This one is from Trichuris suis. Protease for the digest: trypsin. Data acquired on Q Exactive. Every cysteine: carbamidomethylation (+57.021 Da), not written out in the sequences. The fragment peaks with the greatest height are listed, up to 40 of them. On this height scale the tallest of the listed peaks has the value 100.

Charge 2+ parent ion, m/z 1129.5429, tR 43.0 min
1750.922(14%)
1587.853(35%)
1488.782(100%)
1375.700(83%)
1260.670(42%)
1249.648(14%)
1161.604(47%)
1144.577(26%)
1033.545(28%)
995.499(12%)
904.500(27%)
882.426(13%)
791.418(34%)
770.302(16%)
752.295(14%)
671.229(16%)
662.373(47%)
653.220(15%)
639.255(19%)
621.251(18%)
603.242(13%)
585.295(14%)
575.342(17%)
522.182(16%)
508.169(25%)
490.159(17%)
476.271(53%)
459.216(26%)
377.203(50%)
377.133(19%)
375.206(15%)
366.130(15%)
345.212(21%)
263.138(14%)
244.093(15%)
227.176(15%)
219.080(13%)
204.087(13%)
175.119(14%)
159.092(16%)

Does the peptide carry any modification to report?
No, none.

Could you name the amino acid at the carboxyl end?
It is lysine (K).

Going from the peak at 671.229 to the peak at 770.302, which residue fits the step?
Observed 99.073, residue mass 99.068, matched to valine (V).

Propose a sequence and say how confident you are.
MSSSDYVLDVQELESVVTEK
Confidence: almost certain, 99%

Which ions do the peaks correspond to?
* 1488.782 = y13
* 1375.700 = y12
* 476.271 = y4
* 377.203 = y3
* 1161.604 = y10
* 662.373 = y6
* 1260.670 = y11
* 1587.853 = y14
* 791.418 = y7
* 1033.545 = y9
* 904.500 = y8
* 1144.577 = y10-17
* 508.169 = b5
* 377.133 = int(SSSD)
* 490.159 = b5-18
* 575.342 = y5
* 770.302 = b7
* 671.229 = b6
* 653.220 = b6-18
* 366.130 = int(SDY)
* 1750.922 = y15
* 263.138 = int(YV)
* 752.295 = b7-18
* 219.080 = b2